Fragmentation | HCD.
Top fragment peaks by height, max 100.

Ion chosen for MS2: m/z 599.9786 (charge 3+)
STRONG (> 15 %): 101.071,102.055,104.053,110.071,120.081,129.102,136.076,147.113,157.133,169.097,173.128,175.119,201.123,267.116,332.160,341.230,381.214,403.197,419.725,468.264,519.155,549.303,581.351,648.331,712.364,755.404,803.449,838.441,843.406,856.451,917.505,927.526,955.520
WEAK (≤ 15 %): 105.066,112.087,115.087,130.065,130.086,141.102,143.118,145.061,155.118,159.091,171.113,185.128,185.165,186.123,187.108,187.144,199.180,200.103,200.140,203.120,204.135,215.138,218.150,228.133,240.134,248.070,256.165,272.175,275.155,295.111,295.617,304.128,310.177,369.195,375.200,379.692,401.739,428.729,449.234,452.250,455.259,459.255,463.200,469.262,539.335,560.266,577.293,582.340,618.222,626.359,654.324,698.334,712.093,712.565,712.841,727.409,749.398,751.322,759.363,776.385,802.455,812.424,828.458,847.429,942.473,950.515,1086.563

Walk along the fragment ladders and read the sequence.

The precursor ion (m/z 599.9786, charge 3+) has a neutral mass of 1796.914 Da.

y series, read from the C-terminus, starting from water plus a proton (19.018):
y1 147.113: +128.095 = K
y2 218.150: +71.037 = A
y3 381.214: +163.064 = Y
y4 452.250: +71.036 = A
y5 549.303: +97.053 = P
y6 712.364: +163.061 = Y
y7 843.406: +131.042 = M
y8 942.473: +99.067 = V
From the final y ion to the full peptide (MH+): 855.45 = an unresolved gap

b ions, from the N-terminus, starting at a proton (1.007):
b2 185.128: +184.121 = a gap consistent with A + L/I
b3 341.230: +156.102 = R
b5 539.335: +198.105 = a gap consistent with P + T
b6 626.359: +87.024 = S
b7 755.404: +129.045 = E
b8 856.451: +101.047 = T
b9 955.520: +99.069 = V
b10 1086.563: +131.043 = M

These singly charged ions give only part of the sequence: {184.121}R{198.105}SETVMYPAYAK.

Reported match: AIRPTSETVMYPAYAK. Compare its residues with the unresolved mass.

AI weighs 184.121, for the gap of 184.121.
PT weighs 198.100, for the gap of 198.105.
Whole peptide: calculated 1796.913 Da, measured 1796.914.

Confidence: 99%
Fragment annotation: y5 = 549.303 | immonium Y = 136.076 | y1-H2O = 129.102 | y6 = 712.364 | b8 = 856.451 | b8-H2O = 838.441 | y7 = 843.406 | b7 = 755.404 | int. YPA = 332.160 | immonium M = 104.053 | b9 = 955.520 | y1 = 147.113 | int. PA = 169.097 | y2-NH3 = 201.123 | y3 = 381.214 | int. MY-CO = 267.116 | b8-H2O^2 = 419.725 | int. PAYA = 403.197 | a2 = 157.133 | immonium E = 102.055 | b3 = 341.230 | a9 = 927.526 | y1-NH3 = 130.086 | b8^2 = 428.729 | y2 = 218.150 | y5^2 = 275.155 | b10 = 1086.563 | y4 = 452.250 | b9-H2O^2 = 469.262 | b2 = 185.128 | a7 = 727.409 | b6 = 626.359 | a8 = 828.458 | y8 = 942.473 | int. PA-CO = 141.102 | int. MYPA = 463.200 | y2-H2O = 200.140 | int. MY = 295.111 | immonium R-NH3 = 112.087 | b5 = 539.335